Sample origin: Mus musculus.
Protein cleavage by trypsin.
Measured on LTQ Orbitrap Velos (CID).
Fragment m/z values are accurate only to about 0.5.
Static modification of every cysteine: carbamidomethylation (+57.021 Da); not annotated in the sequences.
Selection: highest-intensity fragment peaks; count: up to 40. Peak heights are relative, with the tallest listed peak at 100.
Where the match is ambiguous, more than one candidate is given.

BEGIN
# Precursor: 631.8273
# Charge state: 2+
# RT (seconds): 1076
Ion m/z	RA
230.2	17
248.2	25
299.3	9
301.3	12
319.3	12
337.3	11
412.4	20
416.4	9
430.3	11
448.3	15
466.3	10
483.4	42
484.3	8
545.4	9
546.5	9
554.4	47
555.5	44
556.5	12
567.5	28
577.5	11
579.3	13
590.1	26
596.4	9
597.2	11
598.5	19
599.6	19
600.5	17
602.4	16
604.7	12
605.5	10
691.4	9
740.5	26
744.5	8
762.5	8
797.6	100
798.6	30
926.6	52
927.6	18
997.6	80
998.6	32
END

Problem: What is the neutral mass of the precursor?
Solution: Applying (m/z − 1.00728) × 2 yields 1261.640 Da.

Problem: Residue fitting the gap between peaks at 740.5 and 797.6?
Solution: Gap: 57.1 | Match: glycine (G) | Residue mass: 57.0

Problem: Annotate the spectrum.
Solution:
- y2, 299.3
- y3, 412.4
- y4, 483.4
- y5, 554.4
- y7, 740.5
- y8, 797.6
- y9, 926.6
- y10, 997.6
- y11++, 567.5
- b3, 337.3
- b4, 466.3
- b2-H2O, 248.2
- b3-H2O, 319.3
- b4-H2O, 448.3
- b7-H2O, 691.4
- b8-H2O, 762.5
- y4 isotope, 484.3
- y8 isotope, 798.6
- y9 isotope, 927.6
- y10 isotope, 998.6

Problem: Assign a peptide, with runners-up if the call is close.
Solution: EK[Label:13C(6)15N(2)]AEGDAAALNR[Label:13C(6)15N(4)]
Probability: 0.98

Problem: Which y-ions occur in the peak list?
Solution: y2, y3, y4, y5, y7, y8, y9, y10 and y11.